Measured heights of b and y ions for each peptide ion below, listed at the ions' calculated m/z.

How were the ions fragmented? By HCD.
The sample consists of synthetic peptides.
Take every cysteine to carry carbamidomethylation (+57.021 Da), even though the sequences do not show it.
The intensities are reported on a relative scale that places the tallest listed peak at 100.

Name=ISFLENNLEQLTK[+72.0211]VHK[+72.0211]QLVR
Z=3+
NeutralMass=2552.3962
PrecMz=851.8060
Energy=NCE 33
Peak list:
175.119 <34> <y1>
201.123 <30> <b2>
274.187 <10> <y2>
348.192 <33> <b3>
387.271 <12> <y3>
426.756 <6> <y6^2>
461.276 <4> <b4>
476.290 <2> <y7^2>
515.330 <24> <y4>
576.348 <8> <y8^2>
626.872 <13> <y9^2>
683.414 <19> <y10^2>
715.446 <37> <y5>
747.444 <16> <y11^2>
811.965 <39> <y12^2>
818.404 <3> <b7>
852.505 <100> <y6>
868.507 <21> <y13^2>
925.528 <15> <y14^2>
951.573 <54> <y7>
982.550 <30> <y15^2>
1047.071 <30> <y16^2>
1103.613 <19> <y17^2>
1151.690 <34> <y8>
1177.147 <9> <y18^2>
1220.663 <7> <y19^2>
1252.737 <64> <y9>
1365.821 <33> <y10>
1493.880 <31> <y11>
1622.922 <18> <y12>
1736.006 <3> <y13>
$$$$

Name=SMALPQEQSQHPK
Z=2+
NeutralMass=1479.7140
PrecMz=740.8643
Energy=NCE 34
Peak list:
147.113 <100> <y1>
219.080 <53> <b2>
244.166 <17> <y2>
290.117 <77> <b3>
381.224 <7> <y3>
403.201 <3> <b4>
491.241 <2> <y8^2>
539.767 <30> <y9^2>
631.828 <11> <y11^2>
697.348 <4> <y12^2>
724.374 <6> <y6>
853.416 <11> <y7>
981.475 <7> <y8>
1078.528 <90> <y9>
1262.649 <5> <y11>
1334.616 <12> <b12>
$$$$

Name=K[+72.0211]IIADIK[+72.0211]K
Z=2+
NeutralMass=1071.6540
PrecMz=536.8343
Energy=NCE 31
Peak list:
147.113 <11> <y1>
314.207 <55> <b2>
347.229 <52> <y2>
427.292 <12> <b3>
460.313 <22> <y3>
498.329 <4> <b4>
575.340 <10> <y4>
613.356 <13> <b5>
646.377 <40> <y5>
726.440 <2> <b6>
759.461 <100> <y6>
872.545 <14> <y7>
$$$$

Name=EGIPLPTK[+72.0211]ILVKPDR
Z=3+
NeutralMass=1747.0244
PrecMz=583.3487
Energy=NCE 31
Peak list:
175.119 <18> <y1>
187.071 <30> <b2>
194.103 <1> <y3^2>
290.146 <1> <y2>
300.155 <11> <b3>
307.685 <1> <y5^2>
364.227 <1> <y6^2>
387.199 <9> <y3>
397.208 <2> <b4>
420.769 <1> <y7^2>
511.300 <1> <b9^2>
515.294 <11> <y4>
520.827 <4> <y8^2>
571.351 <10> <y9^2>
614.362 <9> <y5>
619.877 <100> <y10^2>
676.419 <13> <y11^2>
708.393 <1> <b7>
724.945 <26> <y12^2>
727.446 <10> <y6>
781.487 <1> <y13^2>
840.530 <12> <y7>
1021.593 <1> <b9>
1040.646 <3> <y8>
1141.694 <3> <y9>
1238.747 <10> <y10>
1351.831 <1> <y11>
$$$$

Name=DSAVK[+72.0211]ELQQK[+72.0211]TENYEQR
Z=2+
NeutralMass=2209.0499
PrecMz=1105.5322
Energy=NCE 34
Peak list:
175.119 <50> <y1>
274.103 <61> <b3>
303.178 <54> <y2>
373.172 <23> <b4>
432.220 <35> <y3>
573.288 <28> <b5>
702.330 <33> <b6>
709.326 <58> <y5>
838.369 <40> <y6>
939.417 <100> <y7>
1139.533 <86> <y8>
1267.591 <84> <y9>
1395.650 <87> <y10>
1508.734 <56> <y11>
1637.777 <58> <y12>
1837.893 <33> <y13>
$$$$

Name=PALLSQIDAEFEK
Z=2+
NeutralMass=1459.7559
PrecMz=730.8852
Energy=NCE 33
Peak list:
147.113 <14> <y1>
169.097 <100> <b2>
276.155 <7> <y2>
282.181 <92> <b3>
395.265 <13> <b4>
423.224 <21> <y3>
482.297 <3> <b5>
552.266 <11> <y4>
610.356 <4> <b6>
623.304 <23> <y5>
723.440 <3> <b7>
738.330 <23> <y6>
838.467 <3> <b8>
851.415 <27> <y7>
979.473 <13> <y8>
1038.547 <3> <b10>
1066.505 <82> <y9>
1179.589 <46> <y10>
1292.673 <23> <y11>
1363.710 <15> <y12>
$$$$

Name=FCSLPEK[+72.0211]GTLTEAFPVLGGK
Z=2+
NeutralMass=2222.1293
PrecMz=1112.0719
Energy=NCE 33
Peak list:
147.113 <11> <y1>
204.134 <8> <y2>
261.156 <32> <y3>
374.240 <35> <y4>
473.308 <3> <y5>
570.361 <100> <y6>
717.429 <30> <y7>
788.466 <19> <y8>
858.464 <13> <y16^2>
917.509 <14> <y9>
1018.557 <25> <y10>
1131.641 <13> <y11>
1232.688 <10> <y12>
1289.710 <38> <y13>
1489.826 <9> <y14>
1715.921 <40> <y16>
1829.005 <3> <y17>
$$$$